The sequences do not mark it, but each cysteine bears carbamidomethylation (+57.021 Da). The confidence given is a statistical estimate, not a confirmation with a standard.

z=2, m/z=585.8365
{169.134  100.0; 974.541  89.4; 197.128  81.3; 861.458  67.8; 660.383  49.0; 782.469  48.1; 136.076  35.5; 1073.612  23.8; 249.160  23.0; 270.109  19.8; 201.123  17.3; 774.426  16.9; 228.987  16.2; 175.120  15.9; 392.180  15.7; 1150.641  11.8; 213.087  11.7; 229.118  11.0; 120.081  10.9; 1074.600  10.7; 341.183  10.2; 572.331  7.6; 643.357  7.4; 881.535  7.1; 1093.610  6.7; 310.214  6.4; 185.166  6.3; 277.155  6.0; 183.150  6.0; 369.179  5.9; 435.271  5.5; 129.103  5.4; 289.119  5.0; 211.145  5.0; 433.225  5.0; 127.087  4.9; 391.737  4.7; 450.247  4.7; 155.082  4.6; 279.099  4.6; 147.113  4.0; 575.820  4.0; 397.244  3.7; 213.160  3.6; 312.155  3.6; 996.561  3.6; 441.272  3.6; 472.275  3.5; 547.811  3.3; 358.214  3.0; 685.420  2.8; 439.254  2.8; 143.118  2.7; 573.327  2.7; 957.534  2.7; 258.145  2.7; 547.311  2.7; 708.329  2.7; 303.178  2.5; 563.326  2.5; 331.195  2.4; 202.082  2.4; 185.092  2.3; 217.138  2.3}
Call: PIVSNPLFQR 99%
Theoretical neutral mass: 1169.6557 Da
Precursor error: +2.4 ppm
Matched intensity: 27%
Bond coverage: 9 of 9
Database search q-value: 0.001
Termini: one end was not made by the enzyme
Ions assigned:
{169.134  100.0 (?); 974.541  89.4 (?); 197.128  81.3 (?); 861.458  67.8 (y7); 660.383  49.0 (y5); 782.469  48.1 (?); 136.076  35.5 (?); 1073.612  23.8 (y9); 249.160  23.0 (?); 270.109  19.8 (?); 201.123  17.3 (?); 774.426  16.9 (y6); 228.987  16.2 (?); 175.120  15.9 (y1); 392.180  15.7 (?); 1150.641  11.8 (?); 213.087  11.7 (?); 229.118  11.0 (?); 120.081  10.9 (immonium F); 1074.600  10.7 (?); 341.183  10.2 (?); 572.331  7.6 (?); 643.357  7.4 (y5-NH3); 881.535  7.1 (?); 1093.610  6.7 (?); 310.214  6.4 (b3); 185.166  6.3 (?); 277.155  6.0 (?); 183.150  6.0 (a2); 369.179  5.9 (?); 435.271  5.5 (?); 129.103  5.4 (?); 289.119  5.0 (?); 211.145  5.0 (b2); 433.225  5.0 (y3-NH3); 127.087  4.9 (?); 391.737  4.7 (?); 450.247  4.7 (y3); 155.082  4.6 (?); 279.099  4.6 (?); 147.113  4.0 (?); 575.820  4.0 (?); 397.244  3.7 (b4); 213.160  3.6 (?); 312.155  3.6 (?); 996.561  3.6 (b9); 441.272  3.6 (?); 472.275  3.5 (?); 547.811  3.3 (?); 358.214  3.0 (internal PLF); 685.420  2.8 (?); 439.254  2.8 (?); 143.118  2.7 (?); 573.327  2.7 (?); 957.534  2.7 (?); 258.145  2.7 (?); 547.311  2.7 (?); 708.329  2.7 (?); 303.178  2.5 (y2); 563.326  2.5 (y4); 331.195  2.4 (?); 202.082  2.4 (?); 185.092  2.3 (?); 217.138  2.3 (?)}

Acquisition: Sample details: organism: Metallosphaera javensis; material: whole cells; treatment: none (host monoculture). The enzyme used for digestion was trypsin. Acquisition details: instrument Orbitrap Exploris 480, fragmentation HCD.